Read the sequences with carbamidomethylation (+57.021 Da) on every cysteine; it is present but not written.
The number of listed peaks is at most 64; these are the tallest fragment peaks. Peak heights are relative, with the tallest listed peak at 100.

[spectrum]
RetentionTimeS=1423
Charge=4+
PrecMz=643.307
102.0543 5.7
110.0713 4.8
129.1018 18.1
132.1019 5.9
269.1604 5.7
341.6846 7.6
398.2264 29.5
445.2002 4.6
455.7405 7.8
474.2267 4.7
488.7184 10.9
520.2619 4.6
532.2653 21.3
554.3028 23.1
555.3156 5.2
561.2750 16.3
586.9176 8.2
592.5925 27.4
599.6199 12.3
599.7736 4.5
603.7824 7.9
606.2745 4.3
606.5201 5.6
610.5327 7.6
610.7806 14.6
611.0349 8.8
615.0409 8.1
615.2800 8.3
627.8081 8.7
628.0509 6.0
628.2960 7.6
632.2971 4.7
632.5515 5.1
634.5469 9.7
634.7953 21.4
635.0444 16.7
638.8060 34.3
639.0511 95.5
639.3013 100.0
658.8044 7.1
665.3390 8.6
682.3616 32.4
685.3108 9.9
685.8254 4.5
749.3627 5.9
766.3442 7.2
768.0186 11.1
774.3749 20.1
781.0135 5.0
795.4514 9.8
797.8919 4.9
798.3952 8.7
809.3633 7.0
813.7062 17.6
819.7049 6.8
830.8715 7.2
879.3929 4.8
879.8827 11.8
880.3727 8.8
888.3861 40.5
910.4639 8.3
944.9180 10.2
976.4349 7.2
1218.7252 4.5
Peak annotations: 132.1019 [y1], 269.1604 [y2], 554.3028 [y4], 682.3616 [y5], 341.6846 [y5(2+)], 795.4514 [y6], 398.2264 [y6(2+)], 910.4639 [y7], 455.7405 [y7(2+)], 520.2619 [y8(2+)], 627.8081 [y10(2+)], 685.3108 [y11(2+)], 749.3627 [y12(2+)], 797.8919 [y13(2+)], 532.2653 [y13(3+)], 561.2750 [y14(3+)], 599.6199 [y15(3+)], 781.0135 [y20(3+)], 774.3749 [b7], 445.2002 [b8(2+)], 976.4349 [b9], 488.7184 [b9(2+)], 658.8044 [b12(2+)], 766.3442 [b14(2+)], 830.8715 [b15(2+)], 888.3861 [b16(2+)], 592.5925 [b16(3+)], 944.9180 [b17(2+)], 768.0186 [b20(3+)], 813.7062 [b21(3+)], 665.3390 [y5-NH3], 879.3929 [b16-H2O(2+)], 879.8827 [b16-NH3(2+)], 638.8060 [parent-H2O(4+)], 639.0511 [parent-NH3(4+)], 102.0543 [E immonium], 110.0713 [H immonium], 639.3013 [parent-NH3(4+) iso1], 798.3952 [y13(2+) iso1]
Proposed peptide: KTDRGTDDSPKDSQEDLQERHL (0.99)
Formula: C103H168N34O43
Theoretical neutral mass: 2569.2005 Da
Matched intensity: 76%
Cleavages seen: 14 of 21
Measured neutral mass: 2569.199 Da

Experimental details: The sample was sourced from Homo sapiens. Precursor fragmentation: HCD.